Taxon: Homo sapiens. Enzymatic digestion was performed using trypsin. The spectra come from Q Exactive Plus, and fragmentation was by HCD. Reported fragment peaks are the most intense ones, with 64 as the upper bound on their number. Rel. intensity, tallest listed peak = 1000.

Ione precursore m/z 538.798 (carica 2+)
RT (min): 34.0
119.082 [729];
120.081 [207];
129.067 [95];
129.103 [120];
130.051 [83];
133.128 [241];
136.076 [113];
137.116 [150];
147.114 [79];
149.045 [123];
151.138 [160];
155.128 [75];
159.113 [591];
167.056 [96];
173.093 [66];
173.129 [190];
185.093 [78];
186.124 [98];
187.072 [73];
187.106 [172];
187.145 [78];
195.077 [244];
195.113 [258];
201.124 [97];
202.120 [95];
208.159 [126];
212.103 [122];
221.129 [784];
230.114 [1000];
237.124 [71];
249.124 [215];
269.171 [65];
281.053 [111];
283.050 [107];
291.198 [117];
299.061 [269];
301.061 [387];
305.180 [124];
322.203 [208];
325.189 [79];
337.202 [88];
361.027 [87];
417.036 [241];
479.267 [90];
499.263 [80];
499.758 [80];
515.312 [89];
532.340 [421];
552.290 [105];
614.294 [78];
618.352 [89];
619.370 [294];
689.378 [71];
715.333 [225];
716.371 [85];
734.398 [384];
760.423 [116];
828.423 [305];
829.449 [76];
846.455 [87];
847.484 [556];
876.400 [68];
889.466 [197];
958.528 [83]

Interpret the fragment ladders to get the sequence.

Since the precursor at m/z 538.798 has charge 2+, its neutral mass is 1075.581 Da.

y series read C-terminus first; origin at water plus a proton (19.018):
y1 151.138: +132.120 = K(+4.03)
y2 208.159: +57.021 = G
y3 322.203: +114.044 = N
y5 532.340: +210.137 = tentatively L/I + P, order unknown
y6 619.370: +87.030 = S
y7 734.398: +115.028 = D
y8 847.484: +113.086 = L/I
From the final y ion to the whole peptide (MH+): 229.10 = tentatively Q + T, order unknown

The steps fix [229.10 Da]LDS[210.137 Da]NGK[Label:2H(4)], where a mass stands for residues that they leave open. Read L as L or I.

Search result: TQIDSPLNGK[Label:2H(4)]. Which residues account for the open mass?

The gap of 229.10 is TQ, calculated 229.106.
The gap of 210.137 is PL, calculated 210.137.
Whole peptide: calculated 1075.581 Da, measured 1075.581.

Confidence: confident
Peaks accounted for: {"230.114": "b2", "847.484": "y8", "532.340": "y5", "734.398": "y7", "619.370": "y6", "133.128": "y1-H2O", "322.203": "y3", "151.138": "y1", "208.159": "y2", "305.180": "y3-NH3", "212.103": "b2-H2O", "202.120": "a2", "479.267": "y9-H2O++", "515.312": "y5-NH3", "325.189": "b3-H2O"}